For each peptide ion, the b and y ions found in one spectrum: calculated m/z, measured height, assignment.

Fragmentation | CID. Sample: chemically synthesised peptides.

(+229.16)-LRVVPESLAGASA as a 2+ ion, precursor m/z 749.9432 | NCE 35
(343.2543, 4) [b1]
(376.1827, 2) [y5]
(462.2974, 14) [b6^2+]
(499.3554, 4) [b2]
(505.8134, 10) [b7^2+]
(562.3555, 43) [b8^2+]
(576.2988, 2) [y7]
(597.8740, 36) [b9^2+]
(598.4238, 62) [b3]
(626.3848, 96) [b10^2+]
(661.9033, 85) [b11^2+]
(697.4922, 51) [b4]
(705.3414, 100) [y8]
(802.3941, 15) [y9]
(901.4625, 1) [y10]
(923.5876, 10) [b6]
(1010.6196, 11) [b7]
(1123.7036, 15) [b8]
(1156.6321, 2) [y12]
(1194.7407, 15) [b9]
(1251.7622, 8) [b10]
(1322.7993, 5) [b11]

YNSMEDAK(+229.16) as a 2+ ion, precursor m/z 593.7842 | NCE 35
(278.1135, 31) [b2]
(346.1948, 1) [y4^2+]
(365.1456, 15) [b3]
(376.2757, 73) [y1]
(411.7151, 2) [y5^2+]
(447.3128, 49) [y2]
(455.2311, 10) [y6^2+]
(496.1860, 7) [b4]
(512.2526, 7) [y7^2+]
(562.3398, 100) [y3]
(625.2286, 16) [b5]
(691.3824, 75) [y4]
(740.2556, 17) [b6]
(811.2927, 13) [b7]
(822.4229, 23) [y5]
(909.4549, 58) [y6]

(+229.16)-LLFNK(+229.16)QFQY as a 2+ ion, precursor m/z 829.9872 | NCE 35
(343.2543, 23) [b1]
(456.3383, 23) [b2]
(457.2082, 3) [y3]
(537.8574, 16) [b5^2+]
(601.8867, 57) [b6^2+]
(603.4067, 14) [b3]
(658.8636, 1) [y8^2+]
(675.4209, 65) [b7^2+]
(717.4497, 15) [b4]
(739.4502, 100) [b8^2+]
(942.5247, 13) [y5]
(1056.5675, 21) [y6]
(1074.7075, 8) [b5]
(1202.7661, 8) [b6]
(1203.6360, 33) [y7]
(1316.7201, 31) [y8]
(1349.8346, 6) [b7]

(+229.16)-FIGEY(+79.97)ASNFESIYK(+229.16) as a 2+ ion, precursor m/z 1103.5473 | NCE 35
(376.2757, 58) [y1]
(377.2386, 57) [b1]
(490.3227, 77) [b2]
(539.3391, 86) [y2]
(547.3442, 29) [b3]
(565.3082, 3) [y7^2+]
(644.3428, 2) [y9^2+]
(652.4232, 27) [y3]
(676.3867, 54) [b4]
(739.4551, 94) [y4]
(765.8576, 2) [y10^2+]
(830.3789, 5) [y11^2+]
(858.8896, 9) [y12^2+]
(868.4977, 43) [y5]
(915.4316, 8) [y13^2+]
(919.4164, 40) [b5]
(990.4535, 51) [b6]
(1015.5662, 53) [y6]
(1077.4856, 34) [b7]
(1129.6091, 29) [y7]
(1191.5284, 31) [b8]
(1216.6411, 49) [y8]
(1287.6782, 38) [y9]
(1338.5969, 31) [b9]
(1467.6395, 67) [b10]
(1530.7079, 35) [y10]
(1554.6715, 4) [b11]
(1659.7505, 5) [y11]
(1667.7556, 6) [b12]
(1716.7720, 100) [y12]
(1829.8560, 33) [y13]
(1830.8188, 65) [b13]

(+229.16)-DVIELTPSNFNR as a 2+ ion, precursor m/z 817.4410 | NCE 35
(289.1619, 1) [y2]
(345.1971, 55) [b1]
(367.6826, 3) [y6^2+]
(418.2065, 3) [y7^2+]
(436.2303, 3) [y3]
(444.2656, 41) [b2]
(474.7485, 3) [y8^2+]
(539.2698, 3) [y9^2+]
(550.2732, 3) [y4]
(557.3496, 42) [b3]
(637.3052, 6) [y5]
(645.3461, 4) [y11^2+]
(686.3922, 72) [b4]
(734.3580, 70) [y6]
(799.4763, 100) [b5]
(835.4057, 35) [y7]
(900.5240, 62) [b6]
(948.4897, 48) [y8]
(997.5767, 1) [b7]
(1077.5323, 46) [y9]
(1084.6088, 1) [b8]
(1190.6165, 39) [y10]
(1198.6517, 4) [b9]
(1289.6848, 29) [y11]
(1345.7201, 4) [b10]
(1459.7631, 13) [b11]

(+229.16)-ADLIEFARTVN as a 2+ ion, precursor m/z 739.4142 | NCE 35
(301.2073, 15) [b1]
(416.2343, 86) [b2]
(489.2780, 6) [y4]
(529.3184, 30) [b3]
(560.3151, 9) [y5]
(573.3295, 26) [b8^2+]
(589.3142, 5) [y10^2+]
(623.8533, 25) [b9^2+]
(642.4024, 32) [b4]
(673.3875, 100) [b10^2+]
(707.3835, 49) [y6]
(771.4450, 47) [b5]
(836.4261, 16) [y7]
(918.5134, 15) [b6]
(949.5101, 16) [y8]
(989.5505, 15) [b7]
(1062.5942, 47) [y9]
(1145.6516, 6) [b8]
(1177.6212, 9) [y10]

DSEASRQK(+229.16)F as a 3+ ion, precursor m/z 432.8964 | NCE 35
(166.0863, 19) [y1]
(203.0663, 18) [b2]
(323.6432, 3) [b6^2+]
(326.2050, 2) [y3^2+]
(332.1089, 9) [b3]
(387.6725, 8) [b7^2+]
(403.1460, 14) [b4]
(404.2556, 12) [y4^2+]
(447.7716, 46) [y5^2+]
(483.2901, 100) [y6^2+]
(490.1780, 1) [b5]
(523.3442, 7) [y2]
(547.8114, 83) [y7^2+]
(566.3014, 64) [b8^2+]
(591.3275, 2) [y8^2+]
(646.2791, 1) [b6]
(651.4027, 3) [y3]

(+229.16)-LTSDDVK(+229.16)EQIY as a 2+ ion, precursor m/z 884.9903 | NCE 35
(343.2543, 8) [b1]
(444.3019, 4) [b2]
(531.3340, 3) [b3]
(609.3607, 13) [b7^2+]
(646.3609, 23) [b4]
(673.8820, 27) [b8^2+]
(713.8668, 6) [y10^2+]
(737.9113, 100) [b9^2+]
(761.3879, 38) [b5]
(794.4534, 77) [b10^2+]
(860.4563, 4) [b6]
(909.5243, 7) [y5]
(1008.5927, 28) [y6]
(1123.6196, 22) [y7]
(1217.7142, 2) [b7]
(1238.6466, 2) [y8]
(1325.6786, 5) [y9]
(1346.7567, 2) [b8]
(1426.7263, 9) [y10]

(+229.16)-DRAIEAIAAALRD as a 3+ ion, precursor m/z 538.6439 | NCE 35
(251.1528, 8) [b2^2+]
(273.1557, 11) [y5^2+]
(290.1459, 3) [y2]
(343.2133, 10) [b4^2+]
(345.1971, 7) [b1]
(365.2163, 1) [y7^2+]
(400.7349, 3) [y8^2+]
(403.2299, 8) [y3]
(407.7346, 49) [b5^2+]
(443.2532, 42) [b6^2+]
(465.2562, 15) [y9^2+]
(474.2671, 23) [y4]
(499.7953, 100) [b7^2+]
(545.3042, 14) [y5]
(557.3168, 6) [y11^2+]
(570.8323, 46) [b9^2+]
(572.3354, 7) [b3]
(606.3509, 63) [b10^2+]
(616.3413, 45) [y6]
(635.3673, 13) [y12^2+]
(662.8929, 24) [b11^2+]
(685.4194, 7) [b4]
(729.4254, 49) [y7]
(740.9435, 6) [b12^2+]
(800.4625, 20) [y8]
(814.4620, 4) [b5]
(885.4991, 6) [b6]
(929.5051, 4) [y9]
(998.5832, 1) [b7]

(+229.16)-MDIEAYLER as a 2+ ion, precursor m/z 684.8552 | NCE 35
(304.1616, 3) [y2]
(326.1767, 6) [y5^2+]
(361.2107, 12) [b1]
(417.2456, 4) [y3]
(447.2400, 12) [y7^2+]
(476.2376, 100) [b2]
(580.3090, 10) [y4]
(589.3217, 14) [b3]
(651.3461, 56) [y5]
(718.3643, 43) [b4]
(780.3887, 13) [y6]
(789.4014, 41) [b5]
(893.4727, 86) [y7]
(952.4647, 47) [b6]
(1008.4996, 27) [y8]
(1065.5488, 24) [b7]
(1194.5914, 48) [b8]